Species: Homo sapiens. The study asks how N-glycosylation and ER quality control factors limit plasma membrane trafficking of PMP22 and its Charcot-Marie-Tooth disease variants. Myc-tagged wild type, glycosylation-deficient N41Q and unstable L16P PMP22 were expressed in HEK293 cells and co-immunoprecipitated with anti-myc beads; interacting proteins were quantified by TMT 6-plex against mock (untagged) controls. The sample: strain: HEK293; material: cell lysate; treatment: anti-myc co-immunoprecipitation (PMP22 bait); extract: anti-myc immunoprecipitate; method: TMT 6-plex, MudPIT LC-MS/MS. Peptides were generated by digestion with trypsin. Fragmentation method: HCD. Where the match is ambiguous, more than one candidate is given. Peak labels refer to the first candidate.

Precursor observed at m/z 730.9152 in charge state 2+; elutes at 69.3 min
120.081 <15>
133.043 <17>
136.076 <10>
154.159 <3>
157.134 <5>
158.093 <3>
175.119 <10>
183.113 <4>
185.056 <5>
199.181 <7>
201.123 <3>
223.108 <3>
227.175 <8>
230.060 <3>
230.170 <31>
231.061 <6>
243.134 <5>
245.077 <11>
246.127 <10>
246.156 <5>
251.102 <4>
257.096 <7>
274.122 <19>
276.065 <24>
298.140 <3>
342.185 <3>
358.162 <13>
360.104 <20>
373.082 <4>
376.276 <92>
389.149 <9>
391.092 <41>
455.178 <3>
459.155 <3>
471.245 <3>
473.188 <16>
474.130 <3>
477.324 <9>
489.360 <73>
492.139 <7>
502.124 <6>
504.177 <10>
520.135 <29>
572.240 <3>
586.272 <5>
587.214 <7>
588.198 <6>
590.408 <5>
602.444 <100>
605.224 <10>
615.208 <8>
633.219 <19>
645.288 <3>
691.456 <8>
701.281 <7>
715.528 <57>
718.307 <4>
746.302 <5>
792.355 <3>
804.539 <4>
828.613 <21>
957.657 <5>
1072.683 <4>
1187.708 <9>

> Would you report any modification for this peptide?
Yes, it bears carbamidomethylation on C2 and a TMT 6/10/11-plex tag on K10.

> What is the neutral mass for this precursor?
1459.816 Da. Working: subtract the proton mass 1.00728 from the m/z, then multiply by 2.

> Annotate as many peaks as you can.
y3 (602.444), y1 (376.276), y2 (489.360), y4 (715.528), internal C(cam)DD (391.092), intact tag (230.170), internal C(cam)DDE (520.135), internal C(cam)D (276.065), y5 (828.613), internal DDE (360.104), b2 (274.122), b5 (633.219), C(cam) immonium (133.043), internal DDEL (473.188), internal DEL (358.162), internal DE (245.077), a5 (605.224), a2 (246.127), b4 (504.177), b3 (389.149), y8 (1187.708), b5-H2O (615.208), internal LI (227.175), internal LI-CO (199.181), internal DD (231.061), y6 (957.657), b6 (746.302), internal EL (243.134), a6 (718.307), y7 (1072.683), internal DELI (471.245)

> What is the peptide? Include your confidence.
IC(cam)DDELILIK(tmt)
P(correct): 0.99
Close rivals: n/a

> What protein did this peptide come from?
T-complex protein 1 subunit alpha (TCP1, P17987), residues 356 to 365.

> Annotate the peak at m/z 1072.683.
m/z 1072.683 is assigned as y7, that is, the last 7 residues (DELILIK), charge 1+.

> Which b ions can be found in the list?
b2, b3, b4, b5 and b6.